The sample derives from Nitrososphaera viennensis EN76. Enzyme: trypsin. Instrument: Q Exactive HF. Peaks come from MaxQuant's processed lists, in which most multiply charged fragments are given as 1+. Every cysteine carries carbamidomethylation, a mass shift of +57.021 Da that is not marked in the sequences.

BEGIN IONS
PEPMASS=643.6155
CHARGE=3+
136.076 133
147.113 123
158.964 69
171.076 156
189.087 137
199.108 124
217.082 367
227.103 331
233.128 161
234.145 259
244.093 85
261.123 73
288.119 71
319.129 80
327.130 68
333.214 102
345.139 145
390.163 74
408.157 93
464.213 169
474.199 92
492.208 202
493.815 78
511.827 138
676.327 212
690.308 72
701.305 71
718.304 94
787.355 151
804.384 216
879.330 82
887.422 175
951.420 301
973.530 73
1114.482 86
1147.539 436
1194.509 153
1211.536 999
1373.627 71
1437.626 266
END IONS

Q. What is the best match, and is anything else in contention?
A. TDAGFPEPYM[Oxidation]QNNDVSK, probability 0.99

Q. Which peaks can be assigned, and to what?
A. 136.076: immonium Y; 147.113: y1; 189.087: a2; 199.108: int. PE-CO; 217.082: b2; 227.103: int. PE; 233.128: int. PY-CO; 234.145: y2; 244.093: int. DAG; 261.123: int. PY; 288.119: b3; 327.130: b4-H2O; 333.214: y3; 345.139: b4; 390.163: int. EPY; 408.157: int. PYM[Oxidation]; 464.213: a5; 474.199: b5-H2O; 492.208: b5; 676.327: y6; 690.308: a7; 718.304: b7; 787.355: y7-NH3; 804.384: y7; 887.422: y8-CH4SO; 951.420: y8; 1114.482: y9; 1147.539: y10-CH4SO; 1194.509: y10-NH3; 1211.536: y10; 1373.627: y12-CH4SO; 1437.626: y12

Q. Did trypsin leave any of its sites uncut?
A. It has none.

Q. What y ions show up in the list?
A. y1, y2, y3, y6, y7, y8, y9, y10 and y12.

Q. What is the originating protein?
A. Uncharacterized protein (NVIE_1457, A0A060HQ44), residues 181 to 197.

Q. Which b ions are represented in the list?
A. b2, b3, b4, b5 and b7.